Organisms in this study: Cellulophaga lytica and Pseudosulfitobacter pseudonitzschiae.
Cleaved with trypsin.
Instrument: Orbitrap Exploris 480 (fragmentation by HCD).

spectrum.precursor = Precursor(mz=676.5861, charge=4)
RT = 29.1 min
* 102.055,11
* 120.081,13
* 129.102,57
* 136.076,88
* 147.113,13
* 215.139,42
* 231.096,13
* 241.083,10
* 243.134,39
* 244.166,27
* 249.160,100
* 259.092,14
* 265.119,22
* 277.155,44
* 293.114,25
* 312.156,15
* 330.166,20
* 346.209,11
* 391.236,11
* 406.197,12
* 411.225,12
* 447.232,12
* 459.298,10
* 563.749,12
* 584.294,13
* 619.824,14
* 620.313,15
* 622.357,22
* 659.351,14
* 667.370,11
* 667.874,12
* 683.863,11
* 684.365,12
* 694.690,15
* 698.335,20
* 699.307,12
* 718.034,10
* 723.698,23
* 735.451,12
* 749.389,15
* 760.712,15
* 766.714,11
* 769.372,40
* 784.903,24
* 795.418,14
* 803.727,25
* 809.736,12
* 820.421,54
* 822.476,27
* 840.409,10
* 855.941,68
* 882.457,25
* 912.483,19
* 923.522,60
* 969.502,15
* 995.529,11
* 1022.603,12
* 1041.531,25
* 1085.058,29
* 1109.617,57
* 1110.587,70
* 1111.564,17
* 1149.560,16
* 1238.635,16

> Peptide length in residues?
The peptide is 25 residues long.

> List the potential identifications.
- IYEESGSNLAAAMKQDIIANHQGSR (secure)

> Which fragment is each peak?
y4 = 447.232 | y5 = 584.294 | y6 = 698.335 | y7 = 769.372 | y8 = 882.457 | y9 = 995.529 | y10 = 1110.587 | y11 = 1238.635 | y11++ = 619.824 | y12++ = 683.863 | y13++ = 749.389 | y14++ = 784.903 | y15++ = 820.421 | y16++ = 855.941 | y17++ = 912.483 | y18++ = 969.502 | y20++ = 1041.531 | y20+++ = 694.690 | y21++ = 1085.058 | y21+++ = 723.698 | y22++ = 1149.560 | y22+++ = 766.714 | y23+++ = 809.736 | b2 = 277.155 | b3 = 406.197 | a2 = 249.160 | int EE-CO = 231.096 | int EE-H2O = 241.083 | int EE = 259.092 | int YE-CO = 265.119 | int YE = 293.114 | imm E = 102.055 | imm Y = 136.076 | y12++ iso1 = 684.365

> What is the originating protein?
TPR domain protein (Celly_1384, F0RHU7, Cellulophaga lytica), residues 598 to 622.

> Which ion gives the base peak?
The peak at m/z 249.160 is the ion a2, which here means the first 2 residues (IY), charge 1+, minus CO.